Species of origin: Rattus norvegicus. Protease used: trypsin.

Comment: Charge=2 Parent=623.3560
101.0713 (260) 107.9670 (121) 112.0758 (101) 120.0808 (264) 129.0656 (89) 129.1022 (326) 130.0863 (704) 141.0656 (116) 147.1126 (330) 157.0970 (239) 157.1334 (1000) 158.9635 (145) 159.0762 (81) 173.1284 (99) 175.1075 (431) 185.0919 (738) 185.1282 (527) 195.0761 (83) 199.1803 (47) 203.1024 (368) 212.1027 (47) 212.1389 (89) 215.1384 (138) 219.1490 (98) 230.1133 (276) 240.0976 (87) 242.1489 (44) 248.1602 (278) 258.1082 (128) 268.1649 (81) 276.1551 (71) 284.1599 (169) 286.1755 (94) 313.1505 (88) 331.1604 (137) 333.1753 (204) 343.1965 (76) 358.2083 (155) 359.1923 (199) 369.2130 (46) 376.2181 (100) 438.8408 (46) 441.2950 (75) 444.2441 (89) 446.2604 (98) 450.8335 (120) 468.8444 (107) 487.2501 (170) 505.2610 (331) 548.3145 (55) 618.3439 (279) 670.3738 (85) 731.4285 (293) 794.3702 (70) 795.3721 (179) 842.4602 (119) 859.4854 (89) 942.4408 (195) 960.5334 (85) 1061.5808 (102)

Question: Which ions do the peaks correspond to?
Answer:
ion	m/z
y1+	147.1126
y2+	248.1602
y3+	376.2181
y4+	505.2610
y5+	618.3439
y6+	731.4285
y7+	859.4854
y8+	960.5334
y9+	1061.5808
b2+	185.1282
b3+	286.1755
y1-H2O+	129.1022
y1-NH3+	130.0863
y3-H2O+	358.2083
y3-NH3+	359.1923
y4-H2O+	487.2501
y7-NH3+	842.4602
b3-H2O+	268.1649
b4-H2O+	369.2130
a2+	157.1334
TT-CO internal	175.1075
TT-H2O internal	185.0919
TT internal	203.1024
TQ-H2O internal	212.1027
LT internal	215.1384
TQ internal	230.1133
EQ-H2O internal	240.0976
QL internal	242.1489
EQ internal	258.1082
TTQ-H2O internal	313.1505
TTQ internal	331.1604
TQL internal	343.1965
LTTQ internal	444.2441
imm Q	101.0713

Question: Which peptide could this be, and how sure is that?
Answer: ALTTQLIEQTK
Est. probability: 99%
Other contenders: nothing close

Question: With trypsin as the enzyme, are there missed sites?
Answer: None.

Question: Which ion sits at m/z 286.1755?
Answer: The ion observed at m/z 286.1755 is b3+. It represents the first 3 residues (ALT), charge 1+.

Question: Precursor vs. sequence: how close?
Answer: The mass error is -0.1 ppm, as the calculated m/z is 623.3561.